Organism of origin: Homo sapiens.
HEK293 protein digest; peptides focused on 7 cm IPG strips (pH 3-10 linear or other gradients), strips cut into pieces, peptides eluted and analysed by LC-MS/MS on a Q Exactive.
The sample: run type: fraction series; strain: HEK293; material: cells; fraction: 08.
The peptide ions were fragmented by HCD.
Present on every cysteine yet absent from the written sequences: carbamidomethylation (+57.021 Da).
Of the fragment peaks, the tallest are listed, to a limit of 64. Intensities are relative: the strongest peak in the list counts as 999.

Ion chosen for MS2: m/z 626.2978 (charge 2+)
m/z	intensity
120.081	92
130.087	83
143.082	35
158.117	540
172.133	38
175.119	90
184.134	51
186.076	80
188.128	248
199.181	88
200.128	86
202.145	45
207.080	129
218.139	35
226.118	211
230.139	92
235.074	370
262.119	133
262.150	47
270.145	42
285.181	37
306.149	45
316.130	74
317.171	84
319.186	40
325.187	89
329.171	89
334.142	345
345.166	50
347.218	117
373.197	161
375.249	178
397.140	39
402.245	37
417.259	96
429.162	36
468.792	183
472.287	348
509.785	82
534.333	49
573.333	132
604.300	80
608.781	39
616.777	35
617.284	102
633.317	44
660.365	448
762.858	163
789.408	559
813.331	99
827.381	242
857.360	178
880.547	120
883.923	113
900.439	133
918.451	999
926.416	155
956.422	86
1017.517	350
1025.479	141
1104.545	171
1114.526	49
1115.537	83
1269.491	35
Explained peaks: y1 175.12, a2 207.08, b2 235.07, y2 262.15, b3-CH4SO 270.15, a3 306.15, b3-H2O 316.13, b3 334.14, y4 472.29, y5 573.33, y6 660.37, y7 789.41, y8-H2O 900.44, y8 918.45, y9 1017.52, y10 1104.55
Interpretation: M[Oxidation]SVEESTPISR (99%)
Mods: oxidation on M1; Formula: C50H86N14O21S; Theoretical neutral mass: 1250.5813 Da; Precursor mass error: -0.2 ppm; From protein: Eukaryotic translation initiation factor 4 gamma 1 (EIF4G1, Q04637); Position in protein: 295-305; Precursor neutral mass: 1250.581 Da